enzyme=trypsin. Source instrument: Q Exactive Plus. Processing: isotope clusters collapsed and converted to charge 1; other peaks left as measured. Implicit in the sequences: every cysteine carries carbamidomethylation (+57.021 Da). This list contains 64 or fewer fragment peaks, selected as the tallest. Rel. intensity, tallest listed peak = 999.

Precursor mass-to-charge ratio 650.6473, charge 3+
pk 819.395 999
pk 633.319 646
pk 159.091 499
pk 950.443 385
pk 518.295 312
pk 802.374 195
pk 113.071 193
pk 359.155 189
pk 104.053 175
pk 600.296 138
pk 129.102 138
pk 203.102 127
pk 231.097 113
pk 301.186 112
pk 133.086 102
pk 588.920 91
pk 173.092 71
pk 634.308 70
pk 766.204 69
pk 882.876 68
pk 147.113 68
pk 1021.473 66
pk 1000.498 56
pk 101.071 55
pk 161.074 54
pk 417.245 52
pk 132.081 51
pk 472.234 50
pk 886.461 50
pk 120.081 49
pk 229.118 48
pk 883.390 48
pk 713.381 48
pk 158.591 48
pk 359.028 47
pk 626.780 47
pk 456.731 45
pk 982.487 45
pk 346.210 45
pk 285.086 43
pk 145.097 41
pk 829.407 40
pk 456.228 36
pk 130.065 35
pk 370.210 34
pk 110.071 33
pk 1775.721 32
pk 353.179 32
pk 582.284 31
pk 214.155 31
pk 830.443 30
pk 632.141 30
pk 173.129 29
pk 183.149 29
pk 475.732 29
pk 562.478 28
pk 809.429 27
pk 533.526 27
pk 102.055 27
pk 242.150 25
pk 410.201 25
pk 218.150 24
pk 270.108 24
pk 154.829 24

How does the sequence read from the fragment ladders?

A precursor at m/z 650.6473 with charge 3+ means a neutral mass of 1948.920 Da.

y series, read from the C-terminus, beginning at water plus a proton (19.018):
y1 147.113: +128.095 = K
y2 218.150: +71.037 = A
y3 346.210: +128.060 = Q
y4 417.245: +71.035 = A
y5 518.295: +101.050 = T
y6 633.319: +115.024 = D
y7 819.395: +186.076 = W
y8 950.443: +131.048 = M
y9 1021.473: +71.030 = A
The gap from the last y ion to the whole peptide (MH+) is 928.45, which corresponds to a gap, not read here

In the b series, reading runs from the N-terminus and begins at a proton (1.007):
b2 231.097: +230.090 = a gap, perhaps E + T, or M + V
b3 359.155: +128.058 = Q
b4 472.234: +113.079 = L/I
b5 600.296: +128.062 = Q
b6 713.381: +113.085 = L/I
b? 1000.498: +287.117 = a gap, perhaps T + W

Between the cleavages of b 713.381 and y 1021.473, by the precursor mass: 216.08 = a gap, perhaps D + T, or E + S

So far the sequence reads (230.090 Da)QLQL(216.08 Da)AMWDTAQAK, with masses in place of the unread parts. Each L may be isoleucine.

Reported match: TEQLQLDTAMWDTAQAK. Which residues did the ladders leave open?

- TE: calculated 230.090, observed 230.090
- DT: calculated 216.075, observed 216.08
Calculated mass 1948.920 Da; observed 1948.920 Da.

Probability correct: 0.99
Peak annotations: {"147.113": "y1", "218.150": "y2", "346.210": "y3", "417.245": "y4", "518.295": "y5", "633.319": "y6", "819.395": "y7", "410.201": "y7^2+", "950.443": "y8", "475.732": "y8^2+", "1021.473": "y9", "231.097": "b2", "359.155": "b3", "472.234": "b4", "600.296": "b5", "713.381": "b6", "1000.498": "b9", "129.102": "y1-H2O", "802.374": "y7-NH3", "582.284": "b5-H2O", "982.487": "b9-H2O", "203.102": "a2", "145.097": "TA-CO internal", "173.092": "TA internal", "214.155": "QL-CO internal", "229.118": "LD internal", "242.150": "QL internal", "370.210": "QLQ internal", "101.071": "Imm-Q", "102.055": "Imm-E", "104.053": "Imm-M", "159.091": "Imm-W"}